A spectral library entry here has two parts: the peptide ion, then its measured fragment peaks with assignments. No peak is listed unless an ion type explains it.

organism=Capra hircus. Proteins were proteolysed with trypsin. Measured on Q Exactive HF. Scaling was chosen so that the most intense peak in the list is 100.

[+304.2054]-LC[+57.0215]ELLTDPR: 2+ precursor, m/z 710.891
112.0866=2 imm. R-NH3
158.0932=3 y1-NH3
175.1189=26 y1
254.1612=4 y2-H2O
255.1460=9 y2-NH3
272.1718=100 y2
305.2080=4 whole tag
390.2985=3 a1
418.2938=10 b1
578.3223=5 b2
679.3684=2 a3
707.3656=9 b3
820.4465=6 b4
933.5421=3 b5
1149.6035=4 b7
Confidence: high